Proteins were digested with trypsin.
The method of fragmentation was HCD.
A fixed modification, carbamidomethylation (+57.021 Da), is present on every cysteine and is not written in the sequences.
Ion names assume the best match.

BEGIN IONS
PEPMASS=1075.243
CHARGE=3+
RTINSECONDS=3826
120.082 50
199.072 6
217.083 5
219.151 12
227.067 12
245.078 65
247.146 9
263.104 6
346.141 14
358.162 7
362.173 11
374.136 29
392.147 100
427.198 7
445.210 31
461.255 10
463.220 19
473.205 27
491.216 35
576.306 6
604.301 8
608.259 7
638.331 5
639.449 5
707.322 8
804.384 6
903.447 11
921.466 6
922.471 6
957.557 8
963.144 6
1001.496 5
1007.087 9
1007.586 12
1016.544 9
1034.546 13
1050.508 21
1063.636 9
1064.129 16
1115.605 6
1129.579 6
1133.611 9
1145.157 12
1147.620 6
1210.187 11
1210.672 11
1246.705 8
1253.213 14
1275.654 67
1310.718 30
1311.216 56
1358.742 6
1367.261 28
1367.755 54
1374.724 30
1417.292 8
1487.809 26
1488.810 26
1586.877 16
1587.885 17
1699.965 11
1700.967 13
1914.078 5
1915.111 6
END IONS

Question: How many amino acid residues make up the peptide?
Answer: 27 residues in total.

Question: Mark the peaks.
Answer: {"y3": 461.255, "y8": 1050.508, "y10": 1275.654, "y10++": 638.331, "y11": 1374.724, "y12": 1487.809, "y13": 1586.877, "y14": 1699.965, "y16": 1914.078, "y16++": 957.557, "y17++": 1007.087, "y18++": 1063.636, "y19++": 1145.157, "y22++": 1310.718, "y23++": 1367.261, "b2": 245.078, "b3": 392.147, "b4": 491.216, "b5": 604.301, "y23-NH3++": 1358.742, "b2-H2O": 227.067, "b3-H2O": 374.136, "b4-H2O": 473.205, "a2": 217.083, "a4": 463.220, "a5": 576.306, "internal FV-CO": 219.151, "internal FV": 247.146, "internal DF": 263.104, "internal DFV": 362.173, "immonium F": 120.082, "y17++ iso1": 1007.586, "y18++ iso1": 1064.129, "y22++ iso1": 1311.216, "y23++ iso1": 1367.755, "y12 iso1": 1488.810, "y13 iso1": 1587.885, "y14 iso1": 1700.967}

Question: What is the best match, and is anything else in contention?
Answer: EDFVLDSEYLVTLLVIVPKPNYSQWQK
Certainty: 0.99

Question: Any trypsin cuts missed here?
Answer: No.

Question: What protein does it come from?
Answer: V-type proton ATPase subunit C 2 (ATP6V1C2, Q8NEY4), residues 172 to 198.

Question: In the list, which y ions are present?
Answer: y3, y8, y10, y11, y12, y13, y14, y16, y17, y18, y19, y22 and y23.

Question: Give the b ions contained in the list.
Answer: b2, b3, b4 and b5.